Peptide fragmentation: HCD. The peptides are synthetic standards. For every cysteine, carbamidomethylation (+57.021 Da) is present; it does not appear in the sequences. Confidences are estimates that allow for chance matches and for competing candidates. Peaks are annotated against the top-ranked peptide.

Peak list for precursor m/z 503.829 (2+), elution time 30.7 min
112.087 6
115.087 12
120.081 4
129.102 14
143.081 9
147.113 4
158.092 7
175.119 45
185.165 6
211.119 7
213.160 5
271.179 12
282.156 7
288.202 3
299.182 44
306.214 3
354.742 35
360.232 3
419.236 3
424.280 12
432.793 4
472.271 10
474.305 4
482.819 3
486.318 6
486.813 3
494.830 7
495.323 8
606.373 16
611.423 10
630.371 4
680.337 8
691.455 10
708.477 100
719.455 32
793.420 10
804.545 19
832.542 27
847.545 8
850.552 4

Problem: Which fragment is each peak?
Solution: y1 +R (175.119) | y2 +L (288.202) | y5 +PLL (611.423) | y5++ (306.214) | y6 +P (708.477) | y6++ (354.742) | y7++ +R (432.793) | b2 +AA (143.081) | b3 +R (299.182) | b6 +PPL (606.373) | b7 +L (719.455) | b7++ (360.232) | b8 +L (832.542) | y1-NH3 (158.092) | y2-NH3 (271.179) | y6-NH3 (691.455) | y7-NH3 (847.545) | y7-NH3++ (424.280) | b3-NH3 (282.156) | a2 (115.087) | a8 (804.545) | immonium R-NH3 (112.087)

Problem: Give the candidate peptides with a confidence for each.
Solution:
  AARPPLLLR	0.99

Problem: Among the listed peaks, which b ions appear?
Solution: b2, b3, b6, b7 and b8.